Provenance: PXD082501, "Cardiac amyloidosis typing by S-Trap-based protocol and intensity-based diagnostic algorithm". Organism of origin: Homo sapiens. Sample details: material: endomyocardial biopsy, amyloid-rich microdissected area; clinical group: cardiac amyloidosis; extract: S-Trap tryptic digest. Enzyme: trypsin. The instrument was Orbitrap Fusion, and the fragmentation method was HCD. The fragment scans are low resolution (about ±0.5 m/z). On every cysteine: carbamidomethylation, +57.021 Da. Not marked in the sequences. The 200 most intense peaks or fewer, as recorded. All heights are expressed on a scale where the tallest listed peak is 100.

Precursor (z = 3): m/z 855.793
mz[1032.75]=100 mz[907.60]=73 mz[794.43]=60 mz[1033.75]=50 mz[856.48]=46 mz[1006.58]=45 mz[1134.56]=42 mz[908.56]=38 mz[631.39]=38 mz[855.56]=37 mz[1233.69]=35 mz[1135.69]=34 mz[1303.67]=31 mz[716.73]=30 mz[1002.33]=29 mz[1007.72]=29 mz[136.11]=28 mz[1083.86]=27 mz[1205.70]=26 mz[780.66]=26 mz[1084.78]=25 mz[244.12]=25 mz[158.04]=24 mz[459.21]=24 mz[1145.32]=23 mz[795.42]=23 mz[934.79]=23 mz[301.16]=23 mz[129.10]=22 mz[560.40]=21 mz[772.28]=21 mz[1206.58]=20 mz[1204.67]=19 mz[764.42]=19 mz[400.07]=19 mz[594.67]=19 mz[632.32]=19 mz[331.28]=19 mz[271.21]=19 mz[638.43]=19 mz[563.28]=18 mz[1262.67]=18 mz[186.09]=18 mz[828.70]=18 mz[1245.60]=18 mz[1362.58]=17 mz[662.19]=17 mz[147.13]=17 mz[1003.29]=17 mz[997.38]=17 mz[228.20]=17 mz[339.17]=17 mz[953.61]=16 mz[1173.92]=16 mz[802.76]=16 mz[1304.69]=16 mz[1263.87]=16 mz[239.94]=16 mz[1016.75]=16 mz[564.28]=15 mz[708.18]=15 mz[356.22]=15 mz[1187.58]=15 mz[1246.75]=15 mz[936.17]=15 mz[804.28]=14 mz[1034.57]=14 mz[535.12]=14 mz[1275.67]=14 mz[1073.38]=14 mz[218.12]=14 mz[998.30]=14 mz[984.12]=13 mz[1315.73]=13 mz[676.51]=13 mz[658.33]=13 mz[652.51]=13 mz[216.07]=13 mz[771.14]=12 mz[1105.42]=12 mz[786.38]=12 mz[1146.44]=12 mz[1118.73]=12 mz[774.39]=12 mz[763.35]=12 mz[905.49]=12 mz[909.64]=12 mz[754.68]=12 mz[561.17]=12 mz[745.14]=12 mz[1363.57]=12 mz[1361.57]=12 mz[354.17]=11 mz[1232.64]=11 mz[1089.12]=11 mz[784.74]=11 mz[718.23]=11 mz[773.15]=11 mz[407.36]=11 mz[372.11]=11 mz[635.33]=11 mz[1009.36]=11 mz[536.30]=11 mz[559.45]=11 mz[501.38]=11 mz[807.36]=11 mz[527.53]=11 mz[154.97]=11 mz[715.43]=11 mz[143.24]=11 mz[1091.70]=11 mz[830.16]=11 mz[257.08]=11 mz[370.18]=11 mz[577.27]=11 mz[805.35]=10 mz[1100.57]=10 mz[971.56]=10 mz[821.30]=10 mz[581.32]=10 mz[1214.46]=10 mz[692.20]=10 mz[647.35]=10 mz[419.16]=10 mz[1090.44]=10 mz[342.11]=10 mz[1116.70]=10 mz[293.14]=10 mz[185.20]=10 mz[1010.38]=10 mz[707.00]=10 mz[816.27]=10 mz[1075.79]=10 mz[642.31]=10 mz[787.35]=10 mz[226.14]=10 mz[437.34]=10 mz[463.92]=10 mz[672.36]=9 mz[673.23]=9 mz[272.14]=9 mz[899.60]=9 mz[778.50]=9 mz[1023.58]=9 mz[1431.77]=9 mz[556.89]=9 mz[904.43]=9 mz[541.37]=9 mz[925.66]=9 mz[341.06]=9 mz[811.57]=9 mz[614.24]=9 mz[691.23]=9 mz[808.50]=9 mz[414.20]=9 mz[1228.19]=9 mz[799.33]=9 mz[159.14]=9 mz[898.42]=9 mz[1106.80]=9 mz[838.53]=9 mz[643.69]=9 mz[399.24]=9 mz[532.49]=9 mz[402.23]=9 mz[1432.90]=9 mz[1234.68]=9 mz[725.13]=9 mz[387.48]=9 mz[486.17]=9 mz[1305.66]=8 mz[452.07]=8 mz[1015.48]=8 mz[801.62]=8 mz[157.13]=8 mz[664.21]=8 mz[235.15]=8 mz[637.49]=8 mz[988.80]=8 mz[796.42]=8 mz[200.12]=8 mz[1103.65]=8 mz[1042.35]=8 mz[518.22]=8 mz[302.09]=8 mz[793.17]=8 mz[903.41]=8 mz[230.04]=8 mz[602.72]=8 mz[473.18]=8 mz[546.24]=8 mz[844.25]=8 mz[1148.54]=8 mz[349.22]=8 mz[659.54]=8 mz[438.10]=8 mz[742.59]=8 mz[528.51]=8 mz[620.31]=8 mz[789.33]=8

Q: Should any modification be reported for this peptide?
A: Yes. The peptide carries the following: methylation on K8.

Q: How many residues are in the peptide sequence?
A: Its length is 24 residues.

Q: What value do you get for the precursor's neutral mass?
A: Take the m/z, subtract 1.00728, multiply what remains by 3, and you get 2564.357 Da.

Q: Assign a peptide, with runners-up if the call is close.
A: {"VGNEYVTK(me)GQNVQQVIYATGALAK": 0.90}

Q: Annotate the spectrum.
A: a2 or y1-H2O at 129.10 | imm. Y at 136.11 | y1 at 147.13 | b2 at 157.13 | y2-H2O at 200.12 | y2 at 218.12 | y5(2+) at 230.04 | b3 at 271.21 | y3 at 331.28 | y4 at 402.23 | y5 at 459.21 | b5-NH3 at 546.24 | y6 at 560.40 | b5 at 563.28 | b11(2+) at 602.72 | y7 at 631.39 | y7 iso1 at 632.32 | b12(2+) at 652.51 | b7 at 763.35 | y8 at 794.43 | y8 iso1 at 795.42 | b15(2+) at 830.16 | b8 at 905.49 | y9 at 907.60 | y9 iso1 at 908.56 | y10 at 1006.58 | y10 iso1 at 1007.72 | y11 at 1134.56 | y11 iso1 at 1135.69 | y21(2+) at 1148.54 | b11-NH3 at 1187.58 | b11 at 1204.67 | y23(2+) at 1233.69 | y12 at 1262.67 | y12 iso1 at 1263.87 | b12 at 1303.67 | b12 iso1 at 1304.69 | b13 at 1431.77 | b13 iso1 at 1432.90

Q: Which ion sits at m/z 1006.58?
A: You are looking at y10 at m/z 1006.58, which corresponds to the last 10 residues (VIYATGALAK), charge 1+.

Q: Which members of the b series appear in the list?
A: b2, b3, b5, b7, b8, b11, b12, b13 and b15.

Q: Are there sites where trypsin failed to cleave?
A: Missed cleavages: none.